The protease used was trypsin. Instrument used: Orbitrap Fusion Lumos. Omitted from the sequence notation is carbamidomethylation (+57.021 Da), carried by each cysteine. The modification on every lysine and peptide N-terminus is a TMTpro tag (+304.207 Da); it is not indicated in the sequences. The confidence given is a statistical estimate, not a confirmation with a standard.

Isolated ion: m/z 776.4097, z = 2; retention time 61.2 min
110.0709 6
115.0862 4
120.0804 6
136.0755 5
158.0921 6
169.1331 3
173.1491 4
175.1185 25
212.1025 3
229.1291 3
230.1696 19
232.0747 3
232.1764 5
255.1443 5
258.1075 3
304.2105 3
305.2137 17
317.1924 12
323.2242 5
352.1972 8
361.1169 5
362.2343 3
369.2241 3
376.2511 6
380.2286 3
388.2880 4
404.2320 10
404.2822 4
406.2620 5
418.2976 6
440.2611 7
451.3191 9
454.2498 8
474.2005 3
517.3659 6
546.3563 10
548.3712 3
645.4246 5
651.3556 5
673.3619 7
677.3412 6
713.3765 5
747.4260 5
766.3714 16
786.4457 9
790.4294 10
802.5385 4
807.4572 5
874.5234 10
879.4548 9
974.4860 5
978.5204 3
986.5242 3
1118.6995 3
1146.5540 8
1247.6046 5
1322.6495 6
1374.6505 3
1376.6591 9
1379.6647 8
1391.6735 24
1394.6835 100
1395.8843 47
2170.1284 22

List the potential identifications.
TCAELVQEAAR (confidence 0.99)

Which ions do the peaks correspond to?
y1 175.12
whole tag 305.21
b4 766.37
y3 317.19
y7 786.45
b5 879.45
y10 1146.55
y6 673.36
y1-17 158.09
b1 406.26
b6 978.52
y2-17 229.13
y9 986.52

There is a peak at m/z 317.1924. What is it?
Identity of m/z 317.1924: y3 - the last 3 residues (AAR), charge 1+.